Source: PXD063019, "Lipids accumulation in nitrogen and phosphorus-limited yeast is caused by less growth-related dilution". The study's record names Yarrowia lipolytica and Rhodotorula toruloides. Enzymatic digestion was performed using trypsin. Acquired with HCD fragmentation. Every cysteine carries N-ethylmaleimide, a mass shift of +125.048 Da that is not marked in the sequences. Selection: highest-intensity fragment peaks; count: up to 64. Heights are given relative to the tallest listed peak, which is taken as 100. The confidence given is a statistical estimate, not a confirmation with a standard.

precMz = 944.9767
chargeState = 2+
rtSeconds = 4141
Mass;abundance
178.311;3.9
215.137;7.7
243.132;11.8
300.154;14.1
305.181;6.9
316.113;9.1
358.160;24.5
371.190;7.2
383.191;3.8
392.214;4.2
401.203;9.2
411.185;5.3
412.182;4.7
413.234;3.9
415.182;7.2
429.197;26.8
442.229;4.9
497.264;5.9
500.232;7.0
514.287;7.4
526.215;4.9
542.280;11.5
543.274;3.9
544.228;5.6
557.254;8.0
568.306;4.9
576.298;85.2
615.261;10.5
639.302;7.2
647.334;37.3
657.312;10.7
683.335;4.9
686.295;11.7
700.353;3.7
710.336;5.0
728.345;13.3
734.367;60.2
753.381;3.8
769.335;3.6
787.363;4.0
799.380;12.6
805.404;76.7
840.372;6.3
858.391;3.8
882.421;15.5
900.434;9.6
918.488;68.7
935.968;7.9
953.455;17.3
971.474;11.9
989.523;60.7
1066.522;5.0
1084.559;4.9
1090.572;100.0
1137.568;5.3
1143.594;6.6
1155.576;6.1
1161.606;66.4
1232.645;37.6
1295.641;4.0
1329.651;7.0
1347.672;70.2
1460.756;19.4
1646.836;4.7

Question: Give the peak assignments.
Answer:
mz,ion
215.14,a2
243.13,b2
300.15,internal-DAL
305.18,y3
316.11,internal-EDA
358.16,b3
371.19,internal-ALDA
392.21,y4
401.20,a4
411.19,b4-18
415.18,internal-DALD
429.20,b4
514.29,a5
542.28,b5
576.30,y6
639.30,b6-18
647.33,y7
657.31,b6
700.35,a7
710.34,b7-18
728.35,b7
734.37,y8
799.38,b8
805.40,y9
882.42,b9-18
900.43,b9
918.49,y10
935.97,precursor-18^2+
953.46,b10-18
971.47,b10
989.52,y11
1084.56,b11
1090.57,y12
1137.57,b12-18
1143.59,y13-18
1161.61,y13
1232.65,y14
1295.64,b14-18
1329.65,y15-18
1347.67,y15
1460.76,y16

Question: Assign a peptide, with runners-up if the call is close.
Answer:
#1 LEDALDAATALASAPSSSAK	very high, 99%

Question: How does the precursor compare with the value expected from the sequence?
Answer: A theoretical m/z of 944.9786 puts the error at -2.0 ppm.

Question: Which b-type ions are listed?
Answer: b2, b3, b4, b5, b6, b7, b8, b9, b10 and b11.

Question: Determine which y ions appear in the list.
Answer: y3, y4, y6, y7, y8, y9, y10, y11, y12, y13, y14, y15 and y16.

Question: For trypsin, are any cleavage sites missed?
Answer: There are none.